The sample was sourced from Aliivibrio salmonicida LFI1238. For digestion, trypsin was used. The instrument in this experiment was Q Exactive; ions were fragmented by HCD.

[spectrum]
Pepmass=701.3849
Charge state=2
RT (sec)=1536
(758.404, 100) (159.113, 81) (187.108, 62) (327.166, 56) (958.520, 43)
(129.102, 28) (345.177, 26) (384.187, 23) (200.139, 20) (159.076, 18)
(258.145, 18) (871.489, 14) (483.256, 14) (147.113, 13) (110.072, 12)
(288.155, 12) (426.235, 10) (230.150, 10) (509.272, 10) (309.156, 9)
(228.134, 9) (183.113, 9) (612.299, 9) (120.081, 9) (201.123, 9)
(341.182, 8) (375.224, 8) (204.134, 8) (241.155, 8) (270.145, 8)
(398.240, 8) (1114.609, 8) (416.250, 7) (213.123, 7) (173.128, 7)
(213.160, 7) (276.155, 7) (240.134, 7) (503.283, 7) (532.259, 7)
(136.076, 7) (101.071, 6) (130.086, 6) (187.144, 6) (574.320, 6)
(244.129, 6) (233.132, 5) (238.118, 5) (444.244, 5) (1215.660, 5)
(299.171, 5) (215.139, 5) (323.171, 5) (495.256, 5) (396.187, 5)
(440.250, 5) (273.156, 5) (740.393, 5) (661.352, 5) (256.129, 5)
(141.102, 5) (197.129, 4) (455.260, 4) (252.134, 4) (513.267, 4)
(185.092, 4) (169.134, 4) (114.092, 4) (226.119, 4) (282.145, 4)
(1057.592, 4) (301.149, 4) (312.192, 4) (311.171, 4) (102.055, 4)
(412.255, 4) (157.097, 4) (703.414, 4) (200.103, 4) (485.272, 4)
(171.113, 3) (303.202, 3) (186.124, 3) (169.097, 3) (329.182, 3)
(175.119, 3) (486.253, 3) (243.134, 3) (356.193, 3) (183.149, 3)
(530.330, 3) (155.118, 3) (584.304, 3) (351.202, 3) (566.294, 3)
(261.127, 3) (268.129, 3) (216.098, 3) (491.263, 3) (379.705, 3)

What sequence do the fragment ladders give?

With a charge of 2+, the precursor at m/z 701.3849 amounts to 1400.755 Da as a neutral molecule.

The y ions, taken from the C-terminus, build up from water plus a proton (19.018):
y1 147.113: +128.095 = K
y2 276.155: +129.042 = E
y3 375.224: +99.069 = V
y4 503.283: +128.059 = Q
y5 574.320: +71.037 = A
y6 661.352: +87.032 = S
y7 758.404: +97.052 = P
y8 871.489: +113.085 = L/I
y9 958.520: +87.031 = S
y10 1057.592: +99.072 = V
y11 1114.609: +57.017 = G
y12 1215.660: +101.051 = T
The last y ion falls 186.10 short of MH+, which corresponds to a gap that fits S + V (order open)

b series from the N-terminal end, starting value H+ (1.007):
b2 187.108: +186.101 = a gap that fits S + V (order open)
b3 288.155: +101.047 = T
b4 345.177: +57.022 = G
b5 444.244: +99.067 = V

The steps fix [186.101]TGVSLPSAQVEK, where a mass stands for residues that they leave open. L = Leu or Ile.

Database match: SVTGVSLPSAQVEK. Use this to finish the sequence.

- SV: calculated 186.100, observed 186.101
Peptide mass: 1400.751 Da (calculated).

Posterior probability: 99%
Fragment ions:
mz,ion
758.404,y7
159.113,a2
187.108,b2
327.166,b4-H2O
958.520,y9
129.102,y1-H2O
345.177,b4
384.187,internal PSAQ
200.139,internal QV-CO
159.076,internal TG
258.145,y2-H2O
871.489,y8
483.256,internal PSAQV
147.113,y1
288.155,b3
426.235,b5-H2O
228.134,internal QV
183.113,internal VT-H2O
612.299,internal PSAQVE
201.123,internal VT
375.224,y3
270.145,b3-H2O
1114.609,y11
416.250,a5
173.128,internal VT-CO
276.155,y2
503.283,y4
101.071,imm. Q
130.086,y1-NH3
574.320,y5
244.129,internal GVS
238.118,internal PSA-H2O
444.244,b5
1215.660,y12
299.171,internal AQV
740.393,y7-H2O
661.352,y6
256.129,internal PSA
513.267,b6-H2O
185.092,internal PS
226.119,internal GVS-H2O
1057.592,y10
102.055,imm. E
157.097,internal GV
200.103,internal AQ
485.272,y4-H2O
169.097,b2-H2O
486.253,y4-NH3
379.705,y7^2+